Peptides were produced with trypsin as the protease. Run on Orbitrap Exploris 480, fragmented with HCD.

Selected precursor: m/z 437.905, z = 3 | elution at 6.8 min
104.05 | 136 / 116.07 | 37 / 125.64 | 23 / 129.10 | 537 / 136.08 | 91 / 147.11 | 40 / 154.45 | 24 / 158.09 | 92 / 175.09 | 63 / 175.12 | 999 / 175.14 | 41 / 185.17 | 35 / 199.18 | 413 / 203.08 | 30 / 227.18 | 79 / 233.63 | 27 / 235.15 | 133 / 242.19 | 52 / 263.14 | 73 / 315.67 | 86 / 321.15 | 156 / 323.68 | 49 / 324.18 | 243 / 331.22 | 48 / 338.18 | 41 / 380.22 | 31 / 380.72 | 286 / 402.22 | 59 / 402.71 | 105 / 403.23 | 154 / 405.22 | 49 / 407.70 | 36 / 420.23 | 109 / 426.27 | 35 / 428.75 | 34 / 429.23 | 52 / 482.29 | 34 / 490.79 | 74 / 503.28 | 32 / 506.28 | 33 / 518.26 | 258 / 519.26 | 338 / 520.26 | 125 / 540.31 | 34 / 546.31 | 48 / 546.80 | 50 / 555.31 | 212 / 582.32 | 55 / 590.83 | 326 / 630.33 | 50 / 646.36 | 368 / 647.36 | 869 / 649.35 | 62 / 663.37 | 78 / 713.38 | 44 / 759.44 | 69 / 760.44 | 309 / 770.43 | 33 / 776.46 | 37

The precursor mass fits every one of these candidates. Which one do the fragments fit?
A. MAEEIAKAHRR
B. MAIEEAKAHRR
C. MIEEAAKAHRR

Select A (MAEEIAKAHRR).

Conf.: fairly confident
Peak labels: 175.12 [y1+], 331.22 [y2+], 426.27 [y7++], 490.79 [y8++], 555.31 [y9++], 590.83 [y10++], 203.08 [b2+], 158.09 [y1-NH3+], 546.31 [y9-H2O++], 546.80 [y9-NH3++], 582.32 [y10-NH3++], 175.09 [a2+], 104.05 [imm M]